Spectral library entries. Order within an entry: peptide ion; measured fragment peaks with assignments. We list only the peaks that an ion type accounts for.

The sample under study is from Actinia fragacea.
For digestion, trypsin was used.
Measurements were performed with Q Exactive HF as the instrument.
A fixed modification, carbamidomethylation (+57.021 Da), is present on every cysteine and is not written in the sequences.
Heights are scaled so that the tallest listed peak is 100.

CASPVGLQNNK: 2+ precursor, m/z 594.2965
mass=101.071, height=11 = Imm-Q
mass=129.102, height=100 = y1-H2O
mass=130.086, height=33 = y1-NH3
mass=133.043, height=27 = a1
mass=147.112, height=61 = y1
mass=204.080, height=42 = a2
mass=232.074, height=43 = b2
mass=244.128, height=10 = y2-NH3
mass=261.155, height=10 = y2
mass=319.106, height=40 = b3
mass=375.197, height=11 = y3
mass=486.230, height=10 = y4-NH3
mass=673.359, height=29 = y6
mass=772.428, height=9 = y7
mass=869.483, height=33 = y8
mass=956.510, height=23 = y9
Match probability: 99%

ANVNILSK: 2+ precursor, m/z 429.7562
mass=129.102, height=28 = y1-H2O
mass=130.086, height=10 = y1-NH3
mass=147.112, height=34 = y1
mass=158.092, height=13 = a2
mass=169.060, height=43 = b2-NH3
mass=173.128, height=4 = internal-LS-CO
mass=183.112, height=3 = internal-LS-H2O
mass=186.087, height=100 = b2
mass=186.123, height=15 = internal-NV-CO
mass=199.180, height=3 = internal-IL-CO
mass=200.139, height=13 = internal-NI-CO
mass=201.123, height=5 = internal-LS
mass=214.118, height=30 = internal-NV
mass=216.134, height=15 = y2-H2O
mass=227.175, height=3 = internal-IL
mass=228.134, height=21 = internal-NI
mass=234.144, height=81 = y2
mass=268.128, height=7 = b3-NH3
mass=285.155, height=8 = b3
mass=327.202, height=27 = internal-VNI
mass=328.160, height=5 = internal-NVN
mass=329.218, height=6 = y3-H2O
mass=341.218, height=10 = internal-NIL
mass=347.228, height=49 = y3
mass=382.171, height=15 = b4-NH3
mass=440.286, height=6 = internal-VNIL
mass=441.245, height=6 = internal-NVNI
mass=460.312, height=33 = y4
mass=495.254, height=4 = b5-NH3
mass=557.327, height=10 = y5-NH3
mass=574.354, height=65 = y5
mass=673.422, height=60 = y6
mass=770.438, height=12 = y7-NH3
mass=787.465, height=18 = y7
Match probability: 99%

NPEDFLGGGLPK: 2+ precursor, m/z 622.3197
mass=120.080, height=43 = Imm-F
mass=129.102, height=24 = y1-H2O
mass=130.086, height=13 = y1-NH3
mass=147.112, height=21 = y1
mass=195.076, height=20 = b2-NH3
mass=212.102, height=16 = b2
mass=226.154, height=22 = y2-H2O
mass=244.164, height=100 = y2
mass=324.117, height=10 = b3-NH3
mass=342.128, height=17 = internal-PED
mass=528.312, height=40 = y6
mass=565.293, height=14 = y11++
mass=641.395, height=43 = y7
mass=788.460, height=21 = y8
mass=903.485, height=25 = y9
mass=1014.521, height=11 = y10-H2O
mass=1032.526, height=19 = y10
Match probability: 99%

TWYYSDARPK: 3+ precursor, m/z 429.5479
mass=129.102, height=24 = y1-H2O
mass=130.086, height=9 = y1-NH3
mass=136.075, height=100 = Imm-Y
mass=147.112, height=19 = y1
mass=159.091, height=50 = Imm-W
mass=236.155, height=7 = y4++
mass=244.165, height=5 = y2
mass=260.138, height=39 = a2
mass=288.133, height=17 = b2
mass=418.716, height=7 = y7++
mass=471.302, height=32 = y4
mass=586.328, height=11 = y5
mass=673.360, height=54 = y6
mass=836.422, height=26 = y7
Match probability: 90%